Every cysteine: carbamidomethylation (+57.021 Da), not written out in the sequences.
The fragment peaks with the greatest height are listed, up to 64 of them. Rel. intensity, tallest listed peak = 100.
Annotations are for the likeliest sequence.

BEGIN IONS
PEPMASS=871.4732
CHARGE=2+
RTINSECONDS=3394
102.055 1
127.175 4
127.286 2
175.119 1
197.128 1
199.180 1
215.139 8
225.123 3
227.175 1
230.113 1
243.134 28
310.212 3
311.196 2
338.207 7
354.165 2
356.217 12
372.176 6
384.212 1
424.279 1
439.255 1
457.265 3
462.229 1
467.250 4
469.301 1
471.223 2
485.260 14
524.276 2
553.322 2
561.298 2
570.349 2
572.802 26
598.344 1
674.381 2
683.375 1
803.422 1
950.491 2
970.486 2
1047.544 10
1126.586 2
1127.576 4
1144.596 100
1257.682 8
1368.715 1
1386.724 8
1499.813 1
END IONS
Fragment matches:
- 175.119: y1
- 462.229: y4
- 561.298: y5
- 674.381: y6
- 803.422: y7
- 950.491: y8
- 1047.544: y9
- 524.276: y9²⁺
- 1144.596: y10
- 572.802: y10²⁺
- 1257.682: y11
- 1386.724: y12
- 1499.813: y13
- 243.134: b2
- 356.217: b3
- 485.260: b4
- 598.344: b5
- 1126.586: y10-H2O
- 1127.576: y10-NH3
- 1368.715: y12-H2O
- 225.123: b2-H2O
- 338.207: b3-H2O
- 467.250: b4-H2O
- 102.055: a1
- 215.139: a2
- 457.265: a4
- 570.349: a5
- 199.180: int. LI-CO
- 227.175: int. LI
- 469.301: int. LIEL
- 471.223: int. PPFE
- 683.375: int. PPFEIV
Putative IDs:
  ELIELPPFEIVTGER - 99%
PTMs: none | Mass error: +1.2 ppm | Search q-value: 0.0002 | Protein match: C->U-editing enzyme APOBEC-2 (APOBEC2, Q9Y235) | Location: 32-46 | Protein's organism: Homo sapiens

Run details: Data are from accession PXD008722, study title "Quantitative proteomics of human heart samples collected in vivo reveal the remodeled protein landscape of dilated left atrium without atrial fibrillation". Organism(s): Homo sapiens. Conditions of this sample: material: right atrium biopsy; clinical group: mitral valve regurgitation; fraction: 9. Proteolysis was carried out with trypsin. MS/MS on Q Exactive, fragmentation by HCD.